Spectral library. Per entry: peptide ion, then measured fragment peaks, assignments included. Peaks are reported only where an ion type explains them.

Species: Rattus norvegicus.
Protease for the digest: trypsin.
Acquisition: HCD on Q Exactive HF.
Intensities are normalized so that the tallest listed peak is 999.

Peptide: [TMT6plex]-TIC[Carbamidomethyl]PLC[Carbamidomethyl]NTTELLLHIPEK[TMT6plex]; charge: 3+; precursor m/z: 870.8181
mz 102.056; height 51; ion Imm-E
mz 110.072; height 341; ion Imm-H
mz 230.171; height 582; ion tag ion
mz 331.220; height 43; ion b1
mz 340.191; height 41; ion int. IPE
mz 359.253; height 50; ion y1-NH3
mz 364.235; height 60; ion int. LLH
mz 376.276; height 314; ion y1
mz 444.308; height 64; ion b2
mz 602.372; height 999; ion y3
mz 715.459; height 207; ion y4
mz 814.473; height 88; ion b5
mz 852.518; height 137; ion y5
mz 948.513; height 75; ion b14++
mz 965.602; height 48; ion y6
mz 974.521; height 67; ion b6
mz 1419.683; height 62; ion b10
mz 1532.777; height 63; ion b11
mz 1645.869; height 40; ion b12
mz 1758.947; height 81; ion b13
ID confidence: probable, 90%
Other candidates: [TMT6plex]-TIC[Carbamidomethyl]PLC[Carbamidomethyl]NTTELLLHIEPK[TMT6plex] (outside chance, 5%)